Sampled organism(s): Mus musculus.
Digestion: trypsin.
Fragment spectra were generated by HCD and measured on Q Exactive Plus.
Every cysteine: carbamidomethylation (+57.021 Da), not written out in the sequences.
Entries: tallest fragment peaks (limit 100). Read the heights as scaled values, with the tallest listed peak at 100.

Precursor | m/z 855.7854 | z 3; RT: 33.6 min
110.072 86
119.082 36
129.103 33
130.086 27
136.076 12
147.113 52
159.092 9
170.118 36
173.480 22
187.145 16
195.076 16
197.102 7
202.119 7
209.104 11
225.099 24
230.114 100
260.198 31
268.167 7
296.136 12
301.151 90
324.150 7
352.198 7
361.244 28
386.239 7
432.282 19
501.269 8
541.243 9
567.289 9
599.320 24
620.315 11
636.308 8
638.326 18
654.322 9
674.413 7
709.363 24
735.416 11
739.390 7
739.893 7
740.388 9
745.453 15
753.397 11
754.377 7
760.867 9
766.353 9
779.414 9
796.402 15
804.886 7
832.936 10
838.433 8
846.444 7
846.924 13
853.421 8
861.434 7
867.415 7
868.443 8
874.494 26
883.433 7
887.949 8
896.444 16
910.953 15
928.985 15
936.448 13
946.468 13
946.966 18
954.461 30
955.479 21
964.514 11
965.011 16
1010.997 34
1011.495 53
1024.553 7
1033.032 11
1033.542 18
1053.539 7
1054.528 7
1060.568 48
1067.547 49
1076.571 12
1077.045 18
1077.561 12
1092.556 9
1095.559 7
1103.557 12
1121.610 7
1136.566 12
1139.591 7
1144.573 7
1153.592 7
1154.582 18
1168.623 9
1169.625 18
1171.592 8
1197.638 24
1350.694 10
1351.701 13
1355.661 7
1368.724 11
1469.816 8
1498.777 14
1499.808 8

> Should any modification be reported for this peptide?
Yes. Mods: hydroxyisobutyrylation on K13.

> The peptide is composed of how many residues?
23 amino acid residues.

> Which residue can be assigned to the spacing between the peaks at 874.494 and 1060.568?
For a gap of 186.074, the match is tryptophan (W), with residue mass 186.079.

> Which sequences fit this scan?
#1 TQALSHASSAISK(+86.04)HWEAELATLK	probable, 90%

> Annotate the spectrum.
147.113 is y1 +K; 260.198 is y2 +L; 361.244 is y3 +T; 432.282 is y4 +A; 674.413 is y6 +EL; 745.453 is y7 +A; 874.494 is y8 +E; 1060.568 is y9 +W; 1197.638 is y10 +H; 599.320 is y10++; 1498.777 is y12 +SK(+86.04); 928.985 is y16++; 964.514 is y17++ +A; 1033.032 is y18++ +H; 1076.571 is y19++ +S; 1168.623 is y21++ +AL; 779.414 is y21+++; 230.114 is b2 +TQ; 301.151 is b3 +A; 501.269 is b5 +LS; 638.326 is b6 +H; 709.363 is b7 +A; 796.402 is b8 +S; 883.433 is b9 +S; 954.461 is b10 +A; 1067.547 is b11 +I; 1154.582 is b12 +S; 1368.724 is b13 +K(+86.04); 753.397 is b14++ +H; 846.444 is b15++ +W; 910.953 is b16++ +E; 946.468 is b17++ +A; 1010.997 is b18++ +E; 1153.592 is b21++ +LAT; 129.103 is y1-H2O; 130.086 is y1-NH3; 620.315 is b6-H2O; 936.448 is b10-H2O; 1136.566 is b12-H2O; 1350.694 is b13-H2O; 1351.701 is b13-NH3; 1144.573 is b21-H2O++; 202.119 is a2; 197.102 is internal-SH-CO; 209.104 is internal-HA; 225.099 is internal-SH; 296.136 is internal-SHA; 324.150 is internal-HW; 352.198 is internal-K(+86.04)H; 110.072 is immonium H; 159.092 is immonium W; 946.966 is b17++ isotope; 965.011 is y17++ isotope; 1011.495 is b18++ isotope; 1033.542 is y18++ isotope